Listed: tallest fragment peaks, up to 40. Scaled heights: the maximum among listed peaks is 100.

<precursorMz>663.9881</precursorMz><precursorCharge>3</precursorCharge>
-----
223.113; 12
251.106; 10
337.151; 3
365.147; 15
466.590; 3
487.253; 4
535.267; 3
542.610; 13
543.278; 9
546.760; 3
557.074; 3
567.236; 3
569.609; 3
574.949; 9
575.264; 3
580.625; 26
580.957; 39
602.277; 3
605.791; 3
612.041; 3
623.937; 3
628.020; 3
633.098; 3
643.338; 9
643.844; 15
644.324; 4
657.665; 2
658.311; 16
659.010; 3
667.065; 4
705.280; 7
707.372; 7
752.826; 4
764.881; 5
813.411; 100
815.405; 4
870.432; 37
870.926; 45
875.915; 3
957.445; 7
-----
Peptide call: SYNPDQPSKPNNIESATK
P(correct): 90%
Error: -0.7 ppm
From protein: Fibrinogen gamma-B chain (FGG, P12799)
Measured neutral mass: 1988.942 Da
Specificity: one end was not made by the enzyme
Marked peaks: 251.106 is b2; 337.151 is a3; 365.147 is b3; 487.253 is y9^2+; 535.267 is y5; 542.610 is y15^3+; 580.625 is y16^3+; 580.957 is y16^3+ isotope; 643.338 is y12^2+; 658.311 is parent-17^3+; 705.280 is b6; 707.372 is y13^2+; 764.881 is y14^2+; 813.411 is y15^2+; 870.432 is y16^2+; 870.926 is y16^2+ isotope

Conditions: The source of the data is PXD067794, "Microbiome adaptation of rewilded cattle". Taxonomy: Bos taurus. Experimental condition: material: feces; setting: rewilded free-ranging herd, forest and coastal foraging; extract: microbial cell protein, in-gel tryptic digest. The digestion used trypsin. Which instrument? timsTOF Pro.